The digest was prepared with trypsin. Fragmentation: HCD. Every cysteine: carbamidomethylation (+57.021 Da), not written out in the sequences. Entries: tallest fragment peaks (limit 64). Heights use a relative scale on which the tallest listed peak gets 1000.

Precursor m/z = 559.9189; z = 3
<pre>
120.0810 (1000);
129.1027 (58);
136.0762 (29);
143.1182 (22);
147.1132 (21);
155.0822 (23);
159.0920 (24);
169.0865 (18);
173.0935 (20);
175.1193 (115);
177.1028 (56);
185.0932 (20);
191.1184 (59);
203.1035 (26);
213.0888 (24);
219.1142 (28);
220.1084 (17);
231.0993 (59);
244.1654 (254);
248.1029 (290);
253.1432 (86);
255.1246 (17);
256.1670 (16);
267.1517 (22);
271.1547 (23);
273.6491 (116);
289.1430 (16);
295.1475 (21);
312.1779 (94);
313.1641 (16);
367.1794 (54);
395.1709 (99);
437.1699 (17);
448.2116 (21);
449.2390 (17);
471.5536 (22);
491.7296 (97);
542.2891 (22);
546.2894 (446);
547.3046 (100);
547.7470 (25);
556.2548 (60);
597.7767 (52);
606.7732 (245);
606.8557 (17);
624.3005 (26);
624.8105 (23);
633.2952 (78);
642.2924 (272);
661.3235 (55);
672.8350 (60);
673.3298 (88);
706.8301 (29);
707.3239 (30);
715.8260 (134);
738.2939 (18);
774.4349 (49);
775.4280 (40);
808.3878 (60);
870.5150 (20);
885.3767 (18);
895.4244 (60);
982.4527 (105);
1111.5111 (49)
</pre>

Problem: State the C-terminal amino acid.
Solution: R (arginine).

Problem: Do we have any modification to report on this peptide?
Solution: Yes. Reportable: carbamylation on the N-terminus.

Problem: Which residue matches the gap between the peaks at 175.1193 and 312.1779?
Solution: Here the gap is 137.0586, a match for histidine (H) with its residue mass of 137.0589.

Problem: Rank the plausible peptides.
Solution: [Carbamyl]-GFFATESSFDPHHR
Confidence in the match: very high
Lower-ranked matches: none

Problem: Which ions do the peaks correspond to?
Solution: 175.1193 is y1; 312.1779 is y2; 449.2390 is y3; 546.2894 is y4; 273.6491 is y4++; 661.3235 is y5; 808.3878 is y6; 895.4244 is y7; 448.2116 is y7++; 982.4527 is y8; 491.7296 is y8++; 556.2548 is y9++; 606.7732 is y10++; 642.2924 is y11++; 715.8260 is y12++; 248.1029 is b2; 395.1709 is b3; 295.1475 is y2-NH3; 597.7767 is y10-H2O++; 633.2952 is y11-H2O++; 706.8301 is y12-H2O++; 707.3239 is y12-NH3++; 220.1084 is a2; 367.1794 is a3; 155.0822 is int(AT-H2O); 173.0935 is int(AT); 185.0932 is int(DP-CO); 191.1184 is int(FA-CO); 203.1035 is int(TE-CO); 213.0888 is int(DP); 219.1142 is int(FA); 231.0993 is int(TE); 437.1699 is int(SSFD); 120.0810 is immonium F

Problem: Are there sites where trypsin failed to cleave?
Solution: The peptide contains none.

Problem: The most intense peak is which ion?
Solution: m/z 120.0810 is labelled immonium F, which refers to the immonium ion of phenylalanine.

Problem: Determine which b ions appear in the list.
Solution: b2 and b3.